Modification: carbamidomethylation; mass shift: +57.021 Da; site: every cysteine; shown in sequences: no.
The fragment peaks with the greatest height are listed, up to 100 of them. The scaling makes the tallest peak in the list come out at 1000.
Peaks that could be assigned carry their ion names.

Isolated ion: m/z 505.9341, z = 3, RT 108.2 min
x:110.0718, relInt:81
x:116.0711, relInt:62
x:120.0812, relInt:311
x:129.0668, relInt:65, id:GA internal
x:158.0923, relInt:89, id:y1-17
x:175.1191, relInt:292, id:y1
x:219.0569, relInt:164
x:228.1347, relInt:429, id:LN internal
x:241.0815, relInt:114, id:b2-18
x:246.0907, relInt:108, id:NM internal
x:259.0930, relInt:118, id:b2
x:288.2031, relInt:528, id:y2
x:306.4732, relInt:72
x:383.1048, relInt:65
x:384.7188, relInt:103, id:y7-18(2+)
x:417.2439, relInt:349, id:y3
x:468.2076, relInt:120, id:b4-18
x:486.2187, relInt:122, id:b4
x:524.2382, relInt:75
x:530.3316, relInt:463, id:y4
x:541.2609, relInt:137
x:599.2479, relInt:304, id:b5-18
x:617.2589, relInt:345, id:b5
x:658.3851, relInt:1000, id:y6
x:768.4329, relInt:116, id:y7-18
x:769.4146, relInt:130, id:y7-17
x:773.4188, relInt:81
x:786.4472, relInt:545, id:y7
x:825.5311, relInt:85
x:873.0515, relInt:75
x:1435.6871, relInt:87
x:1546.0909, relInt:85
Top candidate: EELNMIQGALELR
Est. probability: 0.99
Modified residues: none; Precursor mass error: +2.8 ppm; Bond coverage: 9 of 12; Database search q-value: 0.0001; Source protein: Metal transporter CNNM4 (Cnnm4, Q69ZF7); Protein positions: 354-366; Organism: Mus musculus; Observed mass: 1514.780 Da; Order not shown by the fragments: L3-N4, G8-A9

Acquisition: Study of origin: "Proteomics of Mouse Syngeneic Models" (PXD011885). Organism: Mus musculus. Conditions of this sample: strain: 4T1; tumor type: breast cancer; extract: membrane-enriched fraction. The peptides result from digestion with trypsin. Instrument = Q Exactive; fragmentation = HCD.